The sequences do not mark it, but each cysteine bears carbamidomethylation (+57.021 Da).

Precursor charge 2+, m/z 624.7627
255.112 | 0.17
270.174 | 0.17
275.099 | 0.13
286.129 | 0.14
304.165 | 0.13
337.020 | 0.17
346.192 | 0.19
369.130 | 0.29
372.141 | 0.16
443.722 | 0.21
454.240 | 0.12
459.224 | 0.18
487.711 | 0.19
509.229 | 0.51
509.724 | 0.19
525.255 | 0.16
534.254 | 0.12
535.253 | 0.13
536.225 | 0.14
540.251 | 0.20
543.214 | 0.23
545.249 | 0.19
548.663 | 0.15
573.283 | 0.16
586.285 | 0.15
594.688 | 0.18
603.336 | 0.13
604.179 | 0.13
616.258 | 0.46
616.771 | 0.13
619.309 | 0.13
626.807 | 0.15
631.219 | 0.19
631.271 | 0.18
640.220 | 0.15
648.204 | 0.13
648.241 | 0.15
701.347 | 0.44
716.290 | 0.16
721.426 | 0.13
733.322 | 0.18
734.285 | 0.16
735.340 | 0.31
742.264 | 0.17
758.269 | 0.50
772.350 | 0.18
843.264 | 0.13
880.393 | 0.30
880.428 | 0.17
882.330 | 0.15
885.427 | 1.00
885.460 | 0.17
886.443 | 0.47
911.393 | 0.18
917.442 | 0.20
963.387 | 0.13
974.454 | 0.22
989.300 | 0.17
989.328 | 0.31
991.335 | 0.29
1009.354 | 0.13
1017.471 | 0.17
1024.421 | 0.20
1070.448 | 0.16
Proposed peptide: CAHFDNDEIK
Confidence in the match: very high
Formula: C52H77N15O19S | Intensity explained: 19% | Bonds covered: 5 of 9 | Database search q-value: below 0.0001 | Observed mass: 1247.511 Da | Order taken from the database: C1-A2, N6-E8, I9-K10
Marked peaks: 369.130 = b3, 509.229 = y8^2+, 616.258 = p-17^2+, 631.219 = b5, 716.290 = y6-17, 733.322 = y6, 843.264 = b7-17, 880.393 = y7, 989.328 = b8

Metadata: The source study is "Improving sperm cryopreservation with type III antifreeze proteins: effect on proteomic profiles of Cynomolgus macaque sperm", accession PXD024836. Conditions of this sample: organism: Macaca fascicularis; material: sperm. Digestion: trypsin. The instrument used was timsTOF Pro.